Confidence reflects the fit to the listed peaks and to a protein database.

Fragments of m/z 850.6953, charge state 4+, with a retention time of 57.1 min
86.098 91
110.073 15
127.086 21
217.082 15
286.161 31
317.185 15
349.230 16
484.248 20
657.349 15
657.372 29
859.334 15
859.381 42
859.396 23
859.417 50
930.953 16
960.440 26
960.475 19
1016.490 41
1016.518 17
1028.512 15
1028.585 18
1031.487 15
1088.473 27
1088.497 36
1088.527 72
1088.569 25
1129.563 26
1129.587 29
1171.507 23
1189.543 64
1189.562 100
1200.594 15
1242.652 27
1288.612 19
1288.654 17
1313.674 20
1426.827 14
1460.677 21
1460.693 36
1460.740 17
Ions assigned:
* 859.396 = y7
* 960.440 = y8 +T
* 1031.487 = y9 +A
* 1088.497 = y10 +G
* 1189.562 = y11 +T
* 1288.612 = y12 +V
* 1460.693 = y14 +TA
* 930.953 = y18²⁺
* 1016.490 = b9
* 1129.587 = b10 +L
* 1242.652 = b11 +L
* 1313.674 = b12 +A
* 657.349 = b12²⁺
* 86.098 = imm L/I
* 110.073 = imm H
Peptide call: VWTTDKDGILLALLASEITAVTGATPSEHYAR 0.90
Mods: none
Elemental formula: C152H243N39O49
Mass error: -5.9 ppm
Bond coverage: 12 of 31
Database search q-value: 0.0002
Precursor neutral mass: 3398.752 Da
Stretches of unproven order: V1-I9, A15-I18, T19-A20, P26-R32

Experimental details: Source species: Streptomyces globisporus. Recorded for this sample: material: mycelium; setting: rhizosphere isolate of wild medicinal plants; medium: ISP-4 broth; time: 3 days growth; extract: intracellular proteins, tryptic digest. Proteolysis was carried out with trypsin. Instrument for these spectra: TripleTOF 5600.